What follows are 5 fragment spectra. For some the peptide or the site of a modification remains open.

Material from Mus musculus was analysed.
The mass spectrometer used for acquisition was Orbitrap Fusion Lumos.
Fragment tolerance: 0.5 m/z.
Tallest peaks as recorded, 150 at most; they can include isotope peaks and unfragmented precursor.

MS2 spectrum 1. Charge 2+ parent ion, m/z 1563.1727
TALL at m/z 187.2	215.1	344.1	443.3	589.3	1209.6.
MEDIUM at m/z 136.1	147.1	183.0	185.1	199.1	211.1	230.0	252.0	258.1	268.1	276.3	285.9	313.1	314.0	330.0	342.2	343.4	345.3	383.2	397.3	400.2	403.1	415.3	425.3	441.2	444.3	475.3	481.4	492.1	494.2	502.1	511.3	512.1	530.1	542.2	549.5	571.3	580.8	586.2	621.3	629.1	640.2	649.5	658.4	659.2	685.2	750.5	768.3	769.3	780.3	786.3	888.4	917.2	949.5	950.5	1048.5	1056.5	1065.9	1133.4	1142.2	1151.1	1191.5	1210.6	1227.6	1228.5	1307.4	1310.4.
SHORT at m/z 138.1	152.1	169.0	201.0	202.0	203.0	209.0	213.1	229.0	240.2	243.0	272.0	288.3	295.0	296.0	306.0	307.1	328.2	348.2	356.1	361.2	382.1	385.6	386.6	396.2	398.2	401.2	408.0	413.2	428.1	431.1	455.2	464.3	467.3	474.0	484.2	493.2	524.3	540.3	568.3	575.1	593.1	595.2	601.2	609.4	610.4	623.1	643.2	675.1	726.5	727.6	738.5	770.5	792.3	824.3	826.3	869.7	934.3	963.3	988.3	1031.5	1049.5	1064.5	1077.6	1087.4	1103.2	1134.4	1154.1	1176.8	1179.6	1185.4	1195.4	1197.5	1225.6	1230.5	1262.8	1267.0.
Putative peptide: TLEVVSPSQSVTGSAGHT[Phospho]PYYQS[Phospho]PTDEK [outside chance, 30%]; or TLEVVSPS[Phospho]QSVTGSAGHTPYYQS[Phospho]PTDEK [outside chance, 25%]; or TLEVVSPSQSVT[Phospho]GSAGHTPYYQS[Phospho]PTDEK [outside chance, 15%]; or TLEVVSPSQS[Phospho]VTGSAGHTPYYQS[Phospho]PTDEK [outside chance, 10%]
Same sequence; the site is what is uncertain.
Matched peaks (best match): 147.1: y1 +K; 276.3: y2 +E; 492.1: y4 +TD; 589.3: y5 +P; 1307.4: y10; 215.1: b2 +TL; 344.1: b3 +E; 443.3: b4 +V; 542.2: b5 +V; 726.5: b7 +SP; 1228.5: b12; 658.4: y6-H3PO4; 786.3: y7-H3PO4; 1209.6: y10-H3PO4; 425.3: b4-H2O; 524.3: b5-H2O; 187.2: a2; 415.3: a4; 949.5: y8-H3PO4 or y16++; 136.1: immonium Y; 444.3: b4 isotope; 659.2: y6-H3PO4 isotope

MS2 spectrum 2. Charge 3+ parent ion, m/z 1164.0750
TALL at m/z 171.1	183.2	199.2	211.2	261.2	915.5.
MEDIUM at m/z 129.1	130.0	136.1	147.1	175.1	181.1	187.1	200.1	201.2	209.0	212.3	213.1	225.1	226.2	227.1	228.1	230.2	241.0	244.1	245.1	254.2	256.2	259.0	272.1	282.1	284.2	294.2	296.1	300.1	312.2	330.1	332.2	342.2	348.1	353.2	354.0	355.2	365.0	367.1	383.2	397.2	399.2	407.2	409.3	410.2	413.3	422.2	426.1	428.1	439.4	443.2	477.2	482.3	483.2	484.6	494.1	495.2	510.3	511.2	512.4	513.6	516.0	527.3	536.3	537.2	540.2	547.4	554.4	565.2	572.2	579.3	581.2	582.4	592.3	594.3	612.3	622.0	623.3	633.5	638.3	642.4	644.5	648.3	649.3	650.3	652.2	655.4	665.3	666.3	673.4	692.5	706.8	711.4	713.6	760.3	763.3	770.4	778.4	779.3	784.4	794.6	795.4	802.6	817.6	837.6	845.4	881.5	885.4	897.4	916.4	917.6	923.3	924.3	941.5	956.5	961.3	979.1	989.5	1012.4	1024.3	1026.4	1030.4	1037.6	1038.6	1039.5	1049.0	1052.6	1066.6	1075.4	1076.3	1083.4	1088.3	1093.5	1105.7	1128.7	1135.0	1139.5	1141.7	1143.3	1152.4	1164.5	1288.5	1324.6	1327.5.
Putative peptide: unknown

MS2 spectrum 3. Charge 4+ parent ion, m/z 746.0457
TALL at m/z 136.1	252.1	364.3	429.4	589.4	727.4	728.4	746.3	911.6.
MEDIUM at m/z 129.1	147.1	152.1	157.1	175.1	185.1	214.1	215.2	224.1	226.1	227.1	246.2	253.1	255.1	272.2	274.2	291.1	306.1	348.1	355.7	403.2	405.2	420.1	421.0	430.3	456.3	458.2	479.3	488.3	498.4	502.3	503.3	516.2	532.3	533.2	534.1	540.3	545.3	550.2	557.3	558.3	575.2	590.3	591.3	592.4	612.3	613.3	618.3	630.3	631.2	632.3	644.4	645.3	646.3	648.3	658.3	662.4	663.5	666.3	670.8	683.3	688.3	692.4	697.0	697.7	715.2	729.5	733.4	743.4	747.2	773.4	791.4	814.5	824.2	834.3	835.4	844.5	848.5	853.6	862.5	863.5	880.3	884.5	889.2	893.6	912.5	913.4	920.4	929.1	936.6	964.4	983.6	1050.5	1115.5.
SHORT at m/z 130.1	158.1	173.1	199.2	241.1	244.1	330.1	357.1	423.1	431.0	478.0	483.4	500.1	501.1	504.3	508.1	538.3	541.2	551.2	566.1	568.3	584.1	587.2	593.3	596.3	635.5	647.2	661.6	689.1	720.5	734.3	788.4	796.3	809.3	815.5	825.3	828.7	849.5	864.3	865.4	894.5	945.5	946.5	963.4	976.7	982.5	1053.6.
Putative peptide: SRDESASETST[Phospho]PS[Phospho]EHS[Phospho]AAPSPQVEVR [outside chance, 35%]; or SRDESASETS[Phospho]T[Phospho]PSEHS[Phospho]AAPSPQVEVR [outside chance, 20%]; or SRDESASET[Phospho]ST[Phospho]PSEHS[Phospho]AAPSPQVEVR [outside chance, 10%]; or SRDESASETS[Phospho]T[Phospho]PS[Phospho]EHSAAPSPQVEVR [outside chance, 10%]
Same sequence; the site is what is uncertain.
Matched peaks (best match): 175.1: y1 +R; 274.2: y2 +V; 403.2: y3 +E; 502.3: y4 +V; 630.3: y5 +Q; 727.4: y6 +P; 364.3: y6++; 814.5: y7 +S; 911.6: y8 +P; 982.5: y9 +A; 1053.6: y10 +A; 244.1: b2 +SR; 488.3: b4 +DE; 575.2: b5 +S; 646.3: b6 +A; 733.4: b7 +S; 862.5: b8 +E; 963.4: b9 +T; 1050.5: b10 +S; 157.1: y1-H2O; 613.3: y5-NH3; 226.1: b2-H2O; 503.3: y4 isotope; 647.2: b6 isotope; 728.4: y6 isotope; 734.3: b7 isotope; 815.5: y7 isotope; 863.5: b8 isotope; 912.5: y8 isotope

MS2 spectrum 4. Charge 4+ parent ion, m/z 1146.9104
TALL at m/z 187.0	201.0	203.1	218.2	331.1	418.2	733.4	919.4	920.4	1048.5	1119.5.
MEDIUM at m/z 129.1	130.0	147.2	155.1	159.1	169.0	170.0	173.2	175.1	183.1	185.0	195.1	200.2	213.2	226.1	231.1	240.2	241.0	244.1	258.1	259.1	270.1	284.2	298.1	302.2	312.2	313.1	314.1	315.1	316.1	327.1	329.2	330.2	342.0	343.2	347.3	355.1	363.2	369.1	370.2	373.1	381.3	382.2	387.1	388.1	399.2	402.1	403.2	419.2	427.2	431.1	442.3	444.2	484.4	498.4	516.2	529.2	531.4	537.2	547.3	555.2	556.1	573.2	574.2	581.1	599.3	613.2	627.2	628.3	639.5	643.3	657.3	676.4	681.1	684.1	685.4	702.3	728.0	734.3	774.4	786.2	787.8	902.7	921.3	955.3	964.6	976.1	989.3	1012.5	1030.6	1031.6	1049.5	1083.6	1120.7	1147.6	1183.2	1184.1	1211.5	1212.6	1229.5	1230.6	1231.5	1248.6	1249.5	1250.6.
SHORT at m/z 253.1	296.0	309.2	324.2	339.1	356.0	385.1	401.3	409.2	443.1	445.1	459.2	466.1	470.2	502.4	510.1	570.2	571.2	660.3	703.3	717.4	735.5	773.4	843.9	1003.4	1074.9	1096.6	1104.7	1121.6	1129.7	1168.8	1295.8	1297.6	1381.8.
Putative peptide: SDQAEEGGS[Phospho]EKEGS[Phospho]S[Phospho]EKDEGEQEEEEGETEAEGEGEEAEAK [uncertain, 55%]; or SDQAEEGGSEKEGS[Phospho]S[Phospho]EKDEGEQEEEEGET[Phospho]EAEGEGEEAEAK [outside chance, 15%]; or SDQAEEGGS[Phospho]EKEGS[Phospho]SEKDEGEQEEEEGET[Phospho]EAEGEGEEAEAK [outside chance, 15%]; or SDQAEEGGS[Phospho]EKEGSS[Phospho]EKDEGEQEEEEGET[Phospho]EAEGEGEEAEAK [outside chance, 10%]
Same sequence; the site is what is uncertain.
Organism: Mus musculus
Matched peaks (best match): 147.2: y1 +K; 218.2: y2 +A; 418.2: y4 +AE; 547.3: y5 +E; 676.4: y6 +E; 733.4: y7 +G; 919.4: y9 +GE; 1048.5: y10 +E; 1119.5: y11 +A; 1248.6: y12 +E; 203.1: b2 +SD; 331.1: b3 +Q; 402.1: b4 +A; 660.3: b6 +EE; 129.1: y1-H2O; 200.2: y2-H2O; 329.2: y3-H2O; 401.3: y4-NH3; 1230.6: y12-H2O; 313.1: b3-H2O; 385.1: b4-NH3; 643.3: b6-NH3; 1229.5: b12-H3PO4; 175.1: a2; 419.2: y4 isotope; 734.3: y7 isotope; 920.4: y9 isotope; 1049.5: y10 isotope; 1249.5: y12 isotope

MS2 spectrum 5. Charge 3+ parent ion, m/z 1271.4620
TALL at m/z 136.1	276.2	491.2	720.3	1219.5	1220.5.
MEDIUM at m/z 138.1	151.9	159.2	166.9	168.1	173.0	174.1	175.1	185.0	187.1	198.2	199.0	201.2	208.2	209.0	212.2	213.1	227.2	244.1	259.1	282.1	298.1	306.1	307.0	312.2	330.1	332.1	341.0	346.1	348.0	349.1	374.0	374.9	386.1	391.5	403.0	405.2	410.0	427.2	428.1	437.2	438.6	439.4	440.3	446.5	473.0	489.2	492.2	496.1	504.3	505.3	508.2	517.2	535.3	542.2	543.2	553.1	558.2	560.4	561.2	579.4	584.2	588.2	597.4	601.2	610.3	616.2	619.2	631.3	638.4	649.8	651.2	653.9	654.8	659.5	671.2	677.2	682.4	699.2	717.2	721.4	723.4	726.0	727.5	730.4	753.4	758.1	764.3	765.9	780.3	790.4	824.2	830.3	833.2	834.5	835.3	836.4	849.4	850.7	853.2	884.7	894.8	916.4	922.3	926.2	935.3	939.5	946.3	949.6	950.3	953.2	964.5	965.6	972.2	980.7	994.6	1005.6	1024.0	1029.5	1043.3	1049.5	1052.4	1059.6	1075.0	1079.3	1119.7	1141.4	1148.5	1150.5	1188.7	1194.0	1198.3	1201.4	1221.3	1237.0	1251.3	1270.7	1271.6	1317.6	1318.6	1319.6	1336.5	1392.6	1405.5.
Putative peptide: no confident match